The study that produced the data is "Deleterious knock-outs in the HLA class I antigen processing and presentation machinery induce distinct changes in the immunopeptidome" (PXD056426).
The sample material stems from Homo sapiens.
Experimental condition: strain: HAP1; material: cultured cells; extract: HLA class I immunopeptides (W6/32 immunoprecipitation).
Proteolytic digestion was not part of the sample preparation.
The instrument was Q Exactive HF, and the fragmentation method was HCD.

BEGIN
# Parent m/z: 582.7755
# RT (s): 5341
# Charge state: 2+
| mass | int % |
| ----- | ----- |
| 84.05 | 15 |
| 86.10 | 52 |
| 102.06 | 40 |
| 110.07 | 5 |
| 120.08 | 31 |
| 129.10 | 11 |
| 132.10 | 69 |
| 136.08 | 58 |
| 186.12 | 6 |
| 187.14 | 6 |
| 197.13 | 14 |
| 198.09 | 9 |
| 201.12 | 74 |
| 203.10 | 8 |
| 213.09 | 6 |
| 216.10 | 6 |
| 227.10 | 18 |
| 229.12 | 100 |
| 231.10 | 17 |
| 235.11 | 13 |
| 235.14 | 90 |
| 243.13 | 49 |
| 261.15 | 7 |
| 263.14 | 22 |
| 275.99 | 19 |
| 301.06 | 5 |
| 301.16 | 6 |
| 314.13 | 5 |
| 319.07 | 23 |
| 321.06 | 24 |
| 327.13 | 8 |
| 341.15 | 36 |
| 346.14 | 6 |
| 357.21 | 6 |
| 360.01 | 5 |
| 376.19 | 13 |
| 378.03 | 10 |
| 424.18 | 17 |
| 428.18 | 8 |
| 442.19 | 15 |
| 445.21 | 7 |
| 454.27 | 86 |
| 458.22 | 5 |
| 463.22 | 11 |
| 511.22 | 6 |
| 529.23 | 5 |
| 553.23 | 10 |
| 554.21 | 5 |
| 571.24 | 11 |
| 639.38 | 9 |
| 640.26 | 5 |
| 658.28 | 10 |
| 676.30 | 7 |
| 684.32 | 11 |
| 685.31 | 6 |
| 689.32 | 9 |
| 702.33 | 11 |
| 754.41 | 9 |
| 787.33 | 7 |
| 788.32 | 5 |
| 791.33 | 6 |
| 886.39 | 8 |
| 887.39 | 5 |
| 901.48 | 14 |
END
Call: VEFSPENTEL
How sure: 99%
Modified residues: none
Molecular formula: C51H77N11O20
Calculated mass: 1163.5346 Da
Matched intensity: 50%
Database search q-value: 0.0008
Protein's organism: Homo sapiens
Stretches of unproven order: V1-E2, P5-E6, N7-T8
Labelled peaks: 84.05 imm E-H2O | 86.10 imm L/I | 102.06 imm E | 120.08 imm F | 132.10 y1 | 201.12 a2 | 229.12 b2 | 243.13 y2-H2O | 261.15 y2 | 314.13 int(SPE) | 341.15 int(PEN) | 376.19 b3 | 428.18 int(SPEN) | 442.19 int(PENT) | 445.21 b4-H2O | 458.22 y4-H2O | 463.22 b4 | 571.24 int(PENTE) | 684.32 y6-H2O | 685.31 y6-NH3 | 689.32 b6 | 702.33 y6 | 886.39 b8-H2O | 887.39 b8-NH3